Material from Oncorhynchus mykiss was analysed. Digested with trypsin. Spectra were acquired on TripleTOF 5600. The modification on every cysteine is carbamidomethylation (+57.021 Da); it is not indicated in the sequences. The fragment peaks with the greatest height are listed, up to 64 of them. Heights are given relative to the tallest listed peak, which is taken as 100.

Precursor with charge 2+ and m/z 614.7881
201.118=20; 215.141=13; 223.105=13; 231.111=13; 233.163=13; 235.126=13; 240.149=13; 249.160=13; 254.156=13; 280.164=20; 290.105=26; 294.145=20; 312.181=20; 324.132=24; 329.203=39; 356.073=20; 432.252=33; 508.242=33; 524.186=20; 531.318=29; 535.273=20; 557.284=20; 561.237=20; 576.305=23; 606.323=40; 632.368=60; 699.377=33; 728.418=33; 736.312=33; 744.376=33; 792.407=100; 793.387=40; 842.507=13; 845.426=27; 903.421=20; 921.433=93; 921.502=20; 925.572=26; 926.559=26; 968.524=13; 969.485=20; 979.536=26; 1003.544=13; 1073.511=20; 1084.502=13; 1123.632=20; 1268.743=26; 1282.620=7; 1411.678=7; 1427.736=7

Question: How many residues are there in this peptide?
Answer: Residues: 11.

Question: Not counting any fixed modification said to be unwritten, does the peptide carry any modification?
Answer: Modifications to report: none.

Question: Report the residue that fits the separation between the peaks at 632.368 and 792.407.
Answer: The distance between the peaks is 160.039, which fits the residue mass of cysteine (C) with carbamidomethylation, 160.031.

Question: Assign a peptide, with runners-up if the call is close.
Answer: GSYECTVSGLR
Certainty: secure, 99%

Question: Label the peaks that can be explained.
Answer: 432.252 is y4, 531.318 is y5, 632.368 is y6, 792.407 is y7, 903.421 is y8-H2O, 921.433 is y8, 1084.502 is y9